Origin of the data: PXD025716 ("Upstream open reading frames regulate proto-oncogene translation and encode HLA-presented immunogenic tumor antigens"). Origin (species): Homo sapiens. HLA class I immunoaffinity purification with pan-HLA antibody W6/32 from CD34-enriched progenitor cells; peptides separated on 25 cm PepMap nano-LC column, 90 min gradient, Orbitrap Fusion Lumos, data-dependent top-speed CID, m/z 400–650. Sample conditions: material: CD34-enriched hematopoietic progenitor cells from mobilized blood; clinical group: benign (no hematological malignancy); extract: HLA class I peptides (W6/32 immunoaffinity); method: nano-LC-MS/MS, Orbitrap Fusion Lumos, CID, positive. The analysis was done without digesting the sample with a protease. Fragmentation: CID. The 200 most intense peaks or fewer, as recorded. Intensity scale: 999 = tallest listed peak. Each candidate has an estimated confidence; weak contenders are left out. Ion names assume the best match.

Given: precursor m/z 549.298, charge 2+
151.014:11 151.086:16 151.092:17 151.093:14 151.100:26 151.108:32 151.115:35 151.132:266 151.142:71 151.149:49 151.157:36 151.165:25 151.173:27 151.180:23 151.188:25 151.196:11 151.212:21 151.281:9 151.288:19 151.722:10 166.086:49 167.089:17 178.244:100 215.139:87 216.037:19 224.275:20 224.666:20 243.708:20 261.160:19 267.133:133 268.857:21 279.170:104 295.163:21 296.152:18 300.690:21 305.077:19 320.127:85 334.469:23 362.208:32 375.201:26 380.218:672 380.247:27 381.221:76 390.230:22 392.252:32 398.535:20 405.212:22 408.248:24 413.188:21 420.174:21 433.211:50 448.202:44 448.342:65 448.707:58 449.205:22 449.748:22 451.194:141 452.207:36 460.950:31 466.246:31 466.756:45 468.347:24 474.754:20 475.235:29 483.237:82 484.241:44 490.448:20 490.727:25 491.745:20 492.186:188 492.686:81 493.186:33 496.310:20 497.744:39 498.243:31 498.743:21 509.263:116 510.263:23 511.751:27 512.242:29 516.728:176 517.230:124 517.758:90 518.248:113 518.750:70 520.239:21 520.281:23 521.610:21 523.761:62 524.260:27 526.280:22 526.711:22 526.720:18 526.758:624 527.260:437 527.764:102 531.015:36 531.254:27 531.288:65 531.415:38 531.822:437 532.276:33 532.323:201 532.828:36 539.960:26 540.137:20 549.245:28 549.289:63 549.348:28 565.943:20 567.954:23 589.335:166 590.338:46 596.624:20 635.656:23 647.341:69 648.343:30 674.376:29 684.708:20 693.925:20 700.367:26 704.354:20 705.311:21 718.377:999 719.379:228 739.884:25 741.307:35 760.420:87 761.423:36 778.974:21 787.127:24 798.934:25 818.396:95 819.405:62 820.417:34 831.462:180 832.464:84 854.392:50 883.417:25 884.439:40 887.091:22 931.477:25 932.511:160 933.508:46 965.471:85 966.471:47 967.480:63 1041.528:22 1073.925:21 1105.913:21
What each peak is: y1 at 166.086, b2 at 261.160, y2 at 267.133, y3-H2O at 362.208, y3 at 380.218, y3 isotope at 381.221, y4 at 509.263, y4 isotope at 510.263, b5 at 589.335, b5 isotope at 590.338, b6-H2O at 700.367, b6 at 718.377, b6 isotope at 719.379, b7 at 831.462, b7 isotope at 832.464, b8 at 932.511, b8 isotope at 933.508
What it could be:
* FLSQLEITF [0.45]
* FLTNLELTF [0.35]
Different peptides fit this precursor.
Observed mass: 1096.581 Da